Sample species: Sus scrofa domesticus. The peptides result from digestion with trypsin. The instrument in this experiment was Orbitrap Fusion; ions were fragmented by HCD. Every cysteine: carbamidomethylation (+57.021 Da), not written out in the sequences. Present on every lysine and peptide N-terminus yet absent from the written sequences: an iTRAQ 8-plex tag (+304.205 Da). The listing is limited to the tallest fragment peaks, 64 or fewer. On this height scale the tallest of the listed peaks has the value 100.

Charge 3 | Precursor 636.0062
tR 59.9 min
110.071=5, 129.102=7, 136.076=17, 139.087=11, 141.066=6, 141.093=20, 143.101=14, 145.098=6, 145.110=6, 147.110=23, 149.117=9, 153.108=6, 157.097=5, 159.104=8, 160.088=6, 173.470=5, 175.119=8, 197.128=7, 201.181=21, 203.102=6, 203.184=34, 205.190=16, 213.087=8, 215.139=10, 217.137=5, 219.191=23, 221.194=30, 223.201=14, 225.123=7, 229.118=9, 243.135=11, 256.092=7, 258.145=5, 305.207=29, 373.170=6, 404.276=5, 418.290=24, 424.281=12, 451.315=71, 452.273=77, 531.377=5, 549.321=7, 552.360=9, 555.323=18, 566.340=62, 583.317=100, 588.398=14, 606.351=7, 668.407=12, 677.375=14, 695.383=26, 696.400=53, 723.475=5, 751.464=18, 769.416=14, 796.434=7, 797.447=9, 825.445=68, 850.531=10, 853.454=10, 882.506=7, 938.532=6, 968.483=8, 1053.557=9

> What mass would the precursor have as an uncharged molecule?
Neutral mass: 1904.997 Da; formula: (m/z − 1.00728) × 3.

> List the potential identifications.
1. FMIELDGTEN[+0.9840]K (secure)

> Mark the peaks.
  583.317 b2
  452.273 b1
  451.315 y1
  825.445 b4
  566.340 y2
  696.400 b3
  695.383 y3
  555.323 a2
  677.375 y3-H2O
  424.281 a1
  668.407 a3
  243.135 IE internal
  853.454 y5
  215.139 IE-CO internal
  229.118 LD internal
  797.447 a4
  1053.557 b6
  968.483 y6
  796.434 y4
  225.123 IE-H2O internal
  549.321 y2-NH3
  938.532 b5

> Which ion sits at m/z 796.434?
The identity of the m/z 796.434 peak is y4: the last 4 residues (TENK), charge 1+.

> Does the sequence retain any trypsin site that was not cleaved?
Missed cleavages: none.

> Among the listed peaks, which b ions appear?
b1, b2, b3, b4, b5 and b6.